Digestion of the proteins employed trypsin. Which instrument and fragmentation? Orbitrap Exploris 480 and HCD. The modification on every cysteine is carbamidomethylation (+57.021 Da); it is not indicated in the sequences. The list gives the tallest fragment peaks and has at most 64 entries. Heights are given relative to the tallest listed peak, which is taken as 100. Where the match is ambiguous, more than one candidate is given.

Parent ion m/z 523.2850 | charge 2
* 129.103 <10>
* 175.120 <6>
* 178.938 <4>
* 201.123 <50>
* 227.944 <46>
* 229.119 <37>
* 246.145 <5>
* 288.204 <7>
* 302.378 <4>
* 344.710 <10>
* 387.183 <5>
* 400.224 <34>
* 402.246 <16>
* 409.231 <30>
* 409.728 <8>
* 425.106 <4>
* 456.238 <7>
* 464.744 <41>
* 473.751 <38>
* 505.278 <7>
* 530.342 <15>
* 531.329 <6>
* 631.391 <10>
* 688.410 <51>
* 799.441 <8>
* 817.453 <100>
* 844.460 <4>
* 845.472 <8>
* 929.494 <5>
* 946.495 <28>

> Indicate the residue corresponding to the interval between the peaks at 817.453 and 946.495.
Measured gap 129.042 versus residue mass 129.043: a match to glutamate (E).

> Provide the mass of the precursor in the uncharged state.
It is 1044.555 Da, since (m/z − 1.00728) × 2 gives that value.

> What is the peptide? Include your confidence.
1. VEEGTKNIR: 99%

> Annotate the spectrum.
175.120	y1
288.204	y2
402.246	y3
530.342	y4
631.391	y5
688.410	y6
344.710	y6²⁺
817.453	y7
409.231	y7²⁺
946.495	y8
473.751	y8²⁺
229.119	b2
799.441	y7-H2O
400.224	y7-H2O²⁺
464.744	y8-H2O²⁺
201.123	a2

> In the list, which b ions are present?
b2.

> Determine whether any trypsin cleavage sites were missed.
Number missed: 1, directly after K6.

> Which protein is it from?
Dihydrolipoamide acetyltransferase component of pyruvate dehydrogenase complex (Pdhx, A0AAX6PHA1, Heterocephalus glaber), residues 126 to 134; the same sequence is also encoded elsewhere (other genes: 1).

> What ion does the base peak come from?
That's y7 at m/z 817.453, in other words the last 7 residues (EGTKNIR), charge 1+.